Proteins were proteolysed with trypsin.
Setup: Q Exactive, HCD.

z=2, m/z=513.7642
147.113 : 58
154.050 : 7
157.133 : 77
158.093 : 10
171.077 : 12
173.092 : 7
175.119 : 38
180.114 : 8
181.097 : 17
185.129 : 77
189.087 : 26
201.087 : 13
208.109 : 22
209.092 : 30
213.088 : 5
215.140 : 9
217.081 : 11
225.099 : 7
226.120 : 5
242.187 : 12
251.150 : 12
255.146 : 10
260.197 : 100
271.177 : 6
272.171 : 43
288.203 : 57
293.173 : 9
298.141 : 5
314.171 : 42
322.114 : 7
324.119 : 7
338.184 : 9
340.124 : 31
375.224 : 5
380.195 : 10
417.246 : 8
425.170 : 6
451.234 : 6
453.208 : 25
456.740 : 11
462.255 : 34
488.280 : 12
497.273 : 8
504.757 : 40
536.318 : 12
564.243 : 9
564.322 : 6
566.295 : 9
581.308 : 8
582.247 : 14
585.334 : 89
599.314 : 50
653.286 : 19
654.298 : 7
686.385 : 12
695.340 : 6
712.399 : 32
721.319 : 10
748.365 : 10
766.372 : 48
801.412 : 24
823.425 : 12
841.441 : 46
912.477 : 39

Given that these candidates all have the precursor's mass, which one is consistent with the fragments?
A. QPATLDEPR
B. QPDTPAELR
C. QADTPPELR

Answer: B
Series b and y, matched ions: 4 for A, 9 for B and 4 for C.

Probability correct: 99%
Interpreted peaks: y1-NH3 (158.093), y1 (175.119), b2-H2O (208.109), b2-NH3 (209.092), b2 (226.120), y2-NH3 (271.177), y2 (288.203), y5²⁺ (293.173), PAE internal (298.141), b3-NH3 (324.119), y3 (417.246), b4-NH3 (425.170), y4 (488.280), prec-H2O²⁺ (504.757), y5 (585.334), y6 (686.385), b7-H2O (721.319), y7 (801.412)
Apparently also in the isolation window: LAELHSDLK (2+), giving y1 (147.113), b2 (185.129), y2 (260.197), b3 (314.171), y3 (375.224), y4 (462.255), y5 (599.314), y6 (712.399), b7 (766.372), y7 (841.441), y8 (912.477)